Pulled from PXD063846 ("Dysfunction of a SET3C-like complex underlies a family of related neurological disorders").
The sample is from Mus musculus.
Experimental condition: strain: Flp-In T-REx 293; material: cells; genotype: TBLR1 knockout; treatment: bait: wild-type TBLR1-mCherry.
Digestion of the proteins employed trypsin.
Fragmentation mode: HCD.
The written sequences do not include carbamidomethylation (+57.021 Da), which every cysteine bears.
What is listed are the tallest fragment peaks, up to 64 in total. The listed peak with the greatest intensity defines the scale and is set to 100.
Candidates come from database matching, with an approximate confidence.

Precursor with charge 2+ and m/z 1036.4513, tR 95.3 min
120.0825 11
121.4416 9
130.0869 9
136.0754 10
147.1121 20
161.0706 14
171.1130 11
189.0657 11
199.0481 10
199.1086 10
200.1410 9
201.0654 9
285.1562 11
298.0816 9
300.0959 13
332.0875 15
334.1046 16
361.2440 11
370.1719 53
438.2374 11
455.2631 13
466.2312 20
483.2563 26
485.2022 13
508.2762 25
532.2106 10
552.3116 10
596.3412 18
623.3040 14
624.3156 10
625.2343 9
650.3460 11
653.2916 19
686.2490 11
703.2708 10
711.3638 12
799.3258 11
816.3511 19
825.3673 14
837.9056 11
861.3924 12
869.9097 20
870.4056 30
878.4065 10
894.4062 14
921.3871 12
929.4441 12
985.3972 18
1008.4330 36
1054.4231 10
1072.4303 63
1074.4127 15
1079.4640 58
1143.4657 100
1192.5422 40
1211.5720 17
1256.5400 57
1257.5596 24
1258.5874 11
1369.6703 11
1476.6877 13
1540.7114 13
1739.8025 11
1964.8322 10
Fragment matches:
147.1121 → y1
361.2440 → y3
508.2762 → y4
623.3040 → y5
825.3673 → y7
985.3972 → y8
1072.4303 → y9
1143.4657 → y10
1256.5400 → y11
1540.7114 → y14
869.9097 → y16 2+
334.1046 → b2
532.2106 → b4
703.2708 → b6
816.3511 → b7
929.4441 → b8
130.0869 → y1-NH3
1008.4330 → y9-CH4SO
1054.4231 → y9-H2O
1079.4640 → y10-CH4SO
837.9056 → y16-CH4SO 2+
861.3924 → y16-NH3 2+
686.2490 → b6-NH3
799.3258 → b7-NH3
171.1130 → int. PT-CO
199.1086 → int. PT
285.1562 → int. GNL
370.1719 → int. PTGN
483.2563 → int. PTGNL
596.3412 → int. PTGNLL
870.4056 → y16 2+ 13C
What it could be: {"W[Dioxidation]DPTGNLLASCSDDM[Oxidation]TLK": "90%"}
Modifications: dioxidation on W1 and oxidation on M15 | Precursor mass error: +0.3 ppm | Explained intensity: 63% | From protein: F-box-like/WD repeat-containing protein TBL1XR1 (Tbl1xr1, Q8BHJ5) | Protein positions: 357-374 | Organism: Mus musculus | Stretches of unproven order: W1-D2, P3-T4, G5-N6, S12-D13, T16-L17